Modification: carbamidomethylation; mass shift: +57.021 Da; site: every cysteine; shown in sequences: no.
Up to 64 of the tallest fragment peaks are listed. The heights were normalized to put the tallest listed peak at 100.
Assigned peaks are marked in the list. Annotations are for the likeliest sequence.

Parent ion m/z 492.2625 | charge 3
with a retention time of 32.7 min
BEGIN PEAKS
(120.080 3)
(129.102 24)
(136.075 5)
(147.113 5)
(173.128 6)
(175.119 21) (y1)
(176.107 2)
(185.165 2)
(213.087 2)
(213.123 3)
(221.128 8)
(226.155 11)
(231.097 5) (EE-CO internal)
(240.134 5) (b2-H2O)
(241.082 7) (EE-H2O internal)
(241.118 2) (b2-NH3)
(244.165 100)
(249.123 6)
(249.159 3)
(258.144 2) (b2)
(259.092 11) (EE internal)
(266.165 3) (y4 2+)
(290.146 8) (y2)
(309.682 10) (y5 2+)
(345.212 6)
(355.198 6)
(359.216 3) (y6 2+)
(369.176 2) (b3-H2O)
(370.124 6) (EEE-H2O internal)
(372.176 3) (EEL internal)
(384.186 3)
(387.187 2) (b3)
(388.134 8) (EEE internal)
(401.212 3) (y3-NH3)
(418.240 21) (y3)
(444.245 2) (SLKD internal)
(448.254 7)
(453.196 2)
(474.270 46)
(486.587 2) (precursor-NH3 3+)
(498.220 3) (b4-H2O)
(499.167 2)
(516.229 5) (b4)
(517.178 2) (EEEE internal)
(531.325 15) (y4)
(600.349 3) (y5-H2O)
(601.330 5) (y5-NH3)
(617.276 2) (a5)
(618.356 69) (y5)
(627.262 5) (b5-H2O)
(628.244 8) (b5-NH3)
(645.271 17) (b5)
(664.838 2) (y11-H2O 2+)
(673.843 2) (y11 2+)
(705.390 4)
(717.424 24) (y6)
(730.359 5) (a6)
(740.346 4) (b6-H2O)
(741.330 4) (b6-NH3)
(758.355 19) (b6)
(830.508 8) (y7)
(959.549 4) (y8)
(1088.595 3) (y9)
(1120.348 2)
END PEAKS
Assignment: KEEEELVSLKDR
Certainty: 0.99
Competing matches: none in contention
Elemental formula: C62H107N17O24
Calculated monoisotopic mass: 1473.7675 Da
Mass error: -1.2 ppm
Share of listed intensity explained: 57%
Cleavages seen: 11 of 11
Protein match: Troponin T, cardiac muscle (TNNT2, P45379)
Neutral mass: 1473.766 Da
Stretches of unproven order: none

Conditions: Origin (species): Homo sapiens. Sample conditions: clinical group: histologically normal; time: adult; material: heart; extract: SDS-PAGE gel protein fractionation; method: gel fractionation, LTQ Orbitrap Elite; fraction: 14. The digestion used trypsin. Fragmentation was done with HCD.